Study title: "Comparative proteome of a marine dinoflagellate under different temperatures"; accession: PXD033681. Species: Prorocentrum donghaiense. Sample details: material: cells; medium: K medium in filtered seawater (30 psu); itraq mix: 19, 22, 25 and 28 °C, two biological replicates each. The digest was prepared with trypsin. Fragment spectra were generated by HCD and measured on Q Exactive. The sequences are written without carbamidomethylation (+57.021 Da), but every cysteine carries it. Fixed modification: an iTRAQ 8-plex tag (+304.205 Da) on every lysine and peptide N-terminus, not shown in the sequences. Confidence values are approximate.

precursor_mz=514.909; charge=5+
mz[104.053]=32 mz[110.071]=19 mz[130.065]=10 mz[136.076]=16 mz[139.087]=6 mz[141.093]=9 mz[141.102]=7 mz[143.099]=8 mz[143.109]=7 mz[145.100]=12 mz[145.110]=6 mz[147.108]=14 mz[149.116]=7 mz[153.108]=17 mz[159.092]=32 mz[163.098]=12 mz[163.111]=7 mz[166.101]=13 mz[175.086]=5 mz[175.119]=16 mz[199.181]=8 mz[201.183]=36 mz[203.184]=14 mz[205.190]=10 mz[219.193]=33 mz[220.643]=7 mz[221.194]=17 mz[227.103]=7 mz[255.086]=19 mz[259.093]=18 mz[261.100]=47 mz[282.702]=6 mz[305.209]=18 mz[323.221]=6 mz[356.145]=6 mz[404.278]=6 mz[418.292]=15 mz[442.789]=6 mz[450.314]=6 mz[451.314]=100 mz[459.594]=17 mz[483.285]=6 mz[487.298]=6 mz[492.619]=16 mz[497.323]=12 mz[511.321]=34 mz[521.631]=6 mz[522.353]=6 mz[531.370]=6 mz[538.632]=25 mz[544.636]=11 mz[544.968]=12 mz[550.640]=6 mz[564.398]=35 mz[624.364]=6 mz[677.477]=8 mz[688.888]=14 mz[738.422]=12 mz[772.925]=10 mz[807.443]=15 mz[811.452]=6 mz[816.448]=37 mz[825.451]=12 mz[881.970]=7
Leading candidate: KFHPEEVSSMILLK - 99%
Molecular formula: C97[13C]21H196N27[15N]3O30S
Calculated mass: 2569.5070 Da
Matched intensity: 42%
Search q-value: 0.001
Stretches of unproven order: K1-F2, P4-E5, M10-I11
Explained peaks: {"y1": 451.314, "y2": 564.398, "y2^2": 282.702, "y3": 677.477, "b2^2": 442.789, "b3^2": 511.321, "b5^2": 624.364, "b6^2": 688.888, "b6^3": 459.594, "b7^2": 738.422, "b7^3": 492.619, "b8^3": 521.631, "b9^2": 825.451, "b9^3": 550.640, "b8-H2O^2": 772.925, "b9-H2O^2": 816.448, "b10-H2O^2": 881.970, "internal PEE": 356.145, "Imm-M": 104.053, "Imm-H": 110.071, "cleaved tag": 305.209}